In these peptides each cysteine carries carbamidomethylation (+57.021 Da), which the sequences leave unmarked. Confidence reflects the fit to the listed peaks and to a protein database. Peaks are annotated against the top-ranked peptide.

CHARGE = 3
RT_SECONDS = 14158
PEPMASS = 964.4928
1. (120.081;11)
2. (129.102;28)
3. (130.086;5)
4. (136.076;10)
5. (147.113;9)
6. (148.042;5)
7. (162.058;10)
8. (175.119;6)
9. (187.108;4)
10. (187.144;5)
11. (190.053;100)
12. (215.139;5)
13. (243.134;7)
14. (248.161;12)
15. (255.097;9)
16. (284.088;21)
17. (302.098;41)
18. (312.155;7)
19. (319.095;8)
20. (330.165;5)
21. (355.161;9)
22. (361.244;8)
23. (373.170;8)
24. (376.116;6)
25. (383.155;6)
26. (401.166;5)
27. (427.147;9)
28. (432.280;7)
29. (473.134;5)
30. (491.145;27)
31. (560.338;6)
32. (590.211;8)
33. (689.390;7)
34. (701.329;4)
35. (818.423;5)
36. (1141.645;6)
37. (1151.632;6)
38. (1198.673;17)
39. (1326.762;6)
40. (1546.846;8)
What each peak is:
m/z 129.102: y1-H2O
m/z 130.086: y1-NH3
m/z 136.076: Imm-Y
m/z 147.113: y1
m/z 162.058: a1
m/z 187.144: TL-CO internal
m/z 190.053: b1
m/z 215.139: TL internal
m/z 243.134: LE internal
m/z 248.161: y2
m/z 255.097: b2-CH4SO
m/z 284.088: EGD-H2O internal
m/z 302.098: EGD internal
m/z 312.155: LDT-H2O internal
m/z 319.095: b2
m/z 330.165: LDT internal
m/z 361.244: y3
m/z 376.116: b3
m/z 401.166: EGDV internal
m/z 427.147: b4-CH4SO
m/z 432.280: y4
m/z 473.134: b4-H2O
m/z 491.145: b4
m/z 560.338: y5
m/z 590.211: b5
m/z 818.423: y7
m/z 1141.645: y10
m/z 1151.632: y21++
m/z 1198.673: y11
m/z 1326.762: y12
m/z 1546.846: y14
Possible peptides:
1. (+42.01)-M(+15.99)EGDVLDTLEALGYKGPLLEEQALTK (confidence 99%)
Formula: C127H207N29O45S
Calculated monoisotopic mass: 2890.4522 Da
From protein: Protein FAM98B (FAM98B, Q52LJ0)
Protein positions: 12-37
Observed mass: 2890.457 Da
Order not fixed by the main ion series: L6-L12, G13-Y14, P17-L19

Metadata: This sample is of Homo sapiens origin. Sample conditions: material: primary fibroblasts; treatment: untreated control; extract: nuclear protein fraction; method: LC-MS/MS Q Exactive, data-dependent, label-free. Ion dissociation was performed by HCD.